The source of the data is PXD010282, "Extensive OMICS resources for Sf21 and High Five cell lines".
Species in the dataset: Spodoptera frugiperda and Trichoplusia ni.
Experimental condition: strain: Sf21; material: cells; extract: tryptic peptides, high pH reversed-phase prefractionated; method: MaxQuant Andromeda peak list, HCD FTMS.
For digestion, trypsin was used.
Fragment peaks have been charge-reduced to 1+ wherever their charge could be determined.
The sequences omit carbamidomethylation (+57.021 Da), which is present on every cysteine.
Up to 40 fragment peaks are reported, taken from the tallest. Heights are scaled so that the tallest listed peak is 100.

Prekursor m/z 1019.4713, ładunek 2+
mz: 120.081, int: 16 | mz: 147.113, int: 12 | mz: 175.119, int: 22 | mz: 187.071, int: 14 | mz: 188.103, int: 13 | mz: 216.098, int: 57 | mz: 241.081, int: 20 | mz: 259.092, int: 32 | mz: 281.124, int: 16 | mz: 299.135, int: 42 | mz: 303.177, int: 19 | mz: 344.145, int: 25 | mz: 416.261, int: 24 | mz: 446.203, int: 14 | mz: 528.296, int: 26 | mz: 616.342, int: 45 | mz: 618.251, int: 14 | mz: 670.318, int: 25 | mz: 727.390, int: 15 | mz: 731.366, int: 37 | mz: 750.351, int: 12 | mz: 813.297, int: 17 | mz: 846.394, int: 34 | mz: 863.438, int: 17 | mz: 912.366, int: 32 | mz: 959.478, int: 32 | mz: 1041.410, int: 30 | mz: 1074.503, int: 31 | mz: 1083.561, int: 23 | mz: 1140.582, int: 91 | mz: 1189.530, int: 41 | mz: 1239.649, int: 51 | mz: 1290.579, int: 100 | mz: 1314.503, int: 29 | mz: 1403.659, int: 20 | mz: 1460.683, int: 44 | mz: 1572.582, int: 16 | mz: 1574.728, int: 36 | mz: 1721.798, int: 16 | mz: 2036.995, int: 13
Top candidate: NTTFNGLTDDIDDAEIQR
How sure: 99%
Molecular formula: C84H132N24O35 | Calculated monoisotopic mass: 2036.9287 Da | Matched intensity: 59% | Backbone bonds with an ion: 15 of 17 | Source protein: E3 ubiquitin-protein ligase CBL (LOC118276676, A0A9R0DZR1) | Residues the ladder does not order: N1-T2, A14-E15
Peak annotations:
mz: 120.081, int: 16 (imm F) | mz: 147.113, int: 12 (unknown) | mz: 175.119, int: 22 (y1) | mz: 187.071, int: 14 (internal DA) | mz: 188.103, int: 13 (a2) | mz: 216.098, int: 57 (b2) | mz: 241.081, int: 20 (unknown) | mz: 259.092, int: 32 (unknown) | mz: 281.124, int: 16 (unknown) | mz: 299.135, int: 42 (b3-H2O) | mz: 303.177, int: 19 (y2) | mz: 344.145, int: 25 (internal DDI) | mz: 416.261, int: 24 (y3) | mz: 446.203, int: 14 (b4-H2O) | mz: 528.296, int: 26 (unknown) | mz: 616.342, int: 45 (y5) | mz: 618.251, int: 14 (b6-NH3) | mz: 670.318, int: 25 (unknown) | mz: 727.390, int: 15 (unknown) | mz: 731.366, int: 37 (y6) | mz: 750.351, int: 12 (unknown) | mz: 813.297, int: 17 (unknown) | mz: 846.394, int: 34 (y7) | mz: 863.438, int: 17 (unknown) | mz: 912.366, int: 32 (unknown) | mz: 959.478, int: 32 (y8) | mz: 1041.410, int: 30 (unknown) | mz: 1074.503, int: 31 (y9) | mz: 1083.561, int: 23 (unknown) | mz: 1140.582, int: 91 (unknown) | mz: 1189.530, int: 41 (y10) | mz: 1239.649, int: 51 (unknown) | mz: 1290.579, int: 100 (y11) | mz: 1314.503, int: 29 (unknown) | mz: 1403.659, int: 20 (y12) | mz: 1460.683, int: 44 (y13) | mz: 1572.582, int: 16 (unknown) | mz: 1574.728, int: 36 (y14) | mz: 1721.798, int: 16 (y15) | mz: 2036.995, int: 13 (unknown)